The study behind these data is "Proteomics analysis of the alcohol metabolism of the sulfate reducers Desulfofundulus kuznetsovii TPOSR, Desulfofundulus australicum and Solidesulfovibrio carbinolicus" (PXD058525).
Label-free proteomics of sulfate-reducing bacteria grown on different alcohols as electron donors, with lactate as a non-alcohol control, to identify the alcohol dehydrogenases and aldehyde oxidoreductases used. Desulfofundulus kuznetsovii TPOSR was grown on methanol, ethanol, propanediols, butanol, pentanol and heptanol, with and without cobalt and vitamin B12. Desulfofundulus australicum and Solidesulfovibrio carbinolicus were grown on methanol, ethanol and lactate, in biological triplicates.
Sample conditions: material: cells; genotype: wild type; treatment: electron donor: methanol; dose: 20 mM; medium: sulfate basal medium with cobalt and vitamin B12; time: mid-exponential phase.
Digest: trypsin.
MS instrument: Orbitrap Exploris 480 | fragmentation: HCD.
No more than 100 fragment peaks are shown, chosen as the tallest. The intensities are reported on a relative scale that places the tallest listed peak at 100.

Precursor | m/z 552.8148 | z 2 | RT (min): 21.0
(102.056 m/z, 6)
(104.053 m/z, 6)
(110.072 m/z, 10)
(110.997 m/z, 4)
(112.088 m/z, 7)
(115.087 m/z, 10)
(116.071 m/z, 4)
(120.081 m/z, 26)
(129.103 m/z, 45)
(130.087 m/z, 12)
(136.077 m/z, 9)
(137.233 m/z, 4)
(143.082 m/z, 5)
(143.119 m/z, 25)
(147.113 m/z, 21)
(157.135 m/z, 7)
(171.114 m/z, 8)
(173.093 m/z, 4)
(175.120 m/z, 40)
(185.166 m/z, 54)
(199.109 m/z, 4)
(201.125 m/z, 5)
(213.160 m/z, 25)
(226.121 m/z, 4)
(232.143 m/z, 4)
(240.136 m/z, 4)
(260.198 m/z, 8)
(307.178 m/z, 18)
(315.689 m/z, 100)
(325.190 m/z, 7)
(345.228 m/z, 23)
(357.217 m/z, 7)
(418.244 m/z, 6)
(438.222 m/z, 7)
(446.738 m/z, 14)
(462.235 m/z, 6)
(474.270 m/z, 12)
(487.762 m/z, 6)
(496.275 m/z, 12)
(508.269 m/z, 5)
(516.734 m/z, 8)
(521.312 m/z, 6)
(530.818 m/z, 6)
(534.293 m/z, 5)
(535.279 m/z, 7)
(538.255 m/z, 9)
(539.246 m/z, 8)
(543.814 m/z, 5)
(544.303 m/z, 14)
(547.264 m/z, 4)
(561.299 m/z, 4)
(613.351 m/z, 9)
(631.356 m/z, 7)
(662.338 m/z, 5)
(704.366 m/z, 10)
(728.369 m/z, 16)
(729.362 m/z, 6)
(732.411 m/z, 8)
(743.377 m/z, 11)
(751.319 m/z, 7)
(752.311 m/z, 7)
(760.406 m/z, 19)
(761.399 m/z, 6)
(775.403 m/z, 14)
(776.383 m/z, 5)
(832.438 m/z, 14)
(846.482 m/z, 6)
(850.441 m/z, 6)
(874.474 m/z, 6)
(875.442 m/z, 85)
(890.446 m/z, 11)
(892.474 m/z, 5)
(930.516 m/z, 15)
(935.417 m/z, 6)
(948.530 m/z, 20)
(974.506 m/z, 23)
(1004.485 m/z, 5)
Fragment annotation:
| m/z | ion |
|---|---|
| 102.056 | imm E |
| 112.088 | imm R-NH3 |
| 120.081 | imm F |
| 143.119 | IG-CO internal |
| 171.114 | IG internal |
| 175.120 | y(1) |
| 185.166 | a(2) |
| 213.160 | b(2) |
| 232.143 | y(2) |
| 307.178 | b(5)-H2O^2 |
| 315.689 | y(5)^2 |
| 345.228 | y(3) |
| 438.222 | y(7)-NH3^2 |
| 446.738 | y(7)^2 |
| 474.270 | y(4) |
| 487.762 | y(8)-NH3^2 |
| 496.275 | y(8)^2 |
| 543.814 | precursor-H2O^2 |
| 544.303 | precursor-NH3^2 |
| 613.351 | b(5)-H2O |
| 631.356 | b(5) |
| 728.369 | y(6)-NH3 |
| 732.411 | a(6) |
| 743.377 | b(6)-NH3 |
| 760.406 | b(6) |
| 874.474 | y(7)-H2O |
| 875.442 | y(7)-NH3 |
| 892.474 | y(7) |
| 930.516 | b(8) |
| 974.506 | y(8)-NH3 |
Sequences that fit: {"IVFDREIGR": 0.99}
Modifications: none | Chemical formula: C49H81N15O14 | Precursor error: +5.7 ppm | Intensity explained: 62% | Bond coverage: 7 of 8 | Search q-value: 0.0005 | Observed mass: 1103.615 Da